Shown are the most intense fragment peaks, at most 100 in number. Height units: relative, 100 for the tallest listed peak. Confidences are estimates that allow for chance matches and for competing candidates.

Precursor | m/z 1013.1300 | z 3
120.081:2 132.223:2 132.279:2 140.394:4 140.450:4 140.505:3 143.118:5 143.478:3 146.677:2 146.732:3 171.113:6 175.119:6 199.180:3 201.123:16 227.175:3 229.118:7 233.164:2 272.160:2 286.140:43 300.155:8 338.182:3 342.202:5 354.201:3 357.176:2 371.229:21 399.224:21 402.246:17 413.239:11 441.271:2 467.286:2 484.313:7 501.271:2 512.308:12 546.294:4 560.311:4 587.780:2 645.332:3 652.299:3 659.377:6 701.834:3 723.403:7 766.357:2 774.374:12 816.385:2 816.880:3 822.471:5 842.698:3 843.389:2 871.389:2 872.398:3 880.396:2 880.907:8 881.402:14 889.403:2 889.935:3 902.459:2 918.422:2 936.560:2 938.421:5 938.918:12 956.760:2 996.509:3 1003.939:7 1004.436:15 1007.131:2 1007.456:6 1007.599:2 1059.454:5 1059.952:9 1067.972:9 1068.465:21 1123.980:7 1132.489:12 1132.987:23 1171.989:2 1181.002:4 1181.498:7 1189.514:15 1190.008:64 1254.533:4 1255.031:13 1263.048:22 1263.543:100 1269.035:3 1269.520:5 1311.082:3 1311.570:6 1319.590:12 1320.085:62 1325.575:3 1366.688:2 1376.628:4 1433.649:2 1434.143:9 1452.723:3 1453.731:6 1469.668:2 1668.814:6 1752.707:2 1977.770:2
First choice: VADILFNEQMDETEVEERN(+0.98)EQDVQR 99%
PTMs: deamidation on N19; Chemical formula: C125H197N35O51S; Theoretical neutral mass: 3036.3618 Da; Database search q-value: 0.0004; Protein: Condensin complex subunit dpy-26 (dpy-26, G5EGE9); Position in protein: 685-709; Taxon: Caenorhabditis elegans; Measured neutral mass: 3036.368 Da
Ion assignments: 120.08 (immonium F), 143.12 (a2), 171.11 (b2), 175.12 (y1), 199.18 (internal IL-CO), 201.12 (internal DI-CO), 227.18 (internal IL), 229.12 (internal DI), 286.14 (b3), 300.16 (internal ADI), 342.20 (internal DIL), 371.23 (a4), 399.22 (b4), 402.25 (y3), 413.24 (internal ADIL), 484.31 (a5), 512.31 (b5), 587.78 (y9++), 645.33 (y5), 652.30 (y10++), 659.38 (b6), 701.83 (y11++), 766.36 (y12++), 774.37 (y6), 816.88 (y13++), 871.39 (y7-H2O), 872.40 (y14-H2O++), 881.40 (y14++), 889.40 (y7), 902.46 (b8), 938.92 (y15++), 1004.44 (y16++), 1007.13 (parent-H2O+++), 1007.46 (parent-NH3+++), 1059.45 (y17-H2O++), 1059.95 (y17-NH3++), 1068.47 (y17++), 1123.98 (b19-NH3++), 1132.99 (y18++), 1181.00 (y19-H2O++), 1181.50 (y19-NH3++), 1190.01 (y19++), 1254.53 (y20-H2O++), 1255.03 (y20-NH3++), 1263.54 (y20++), 1311.08 (y21-H2O++), 1311.57 (y21-NH3++), 1320.09 (y21++), 1376.63 (y22++), 1434.14 (y23++), 1469.67 (y24++)

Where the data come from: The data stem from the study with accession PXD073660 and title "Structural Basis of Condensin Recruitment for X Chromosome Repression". The sample material stems from Caenorhabditis elegans. Sample conditions: treatment: BS3 cross-linking; dose: 0.5 mM BS3; extract: in-gel trypsin digest of cross-linked bands. Proteolysis was carried out with trypsin. Note that the instrument was Orbitrap Ascend.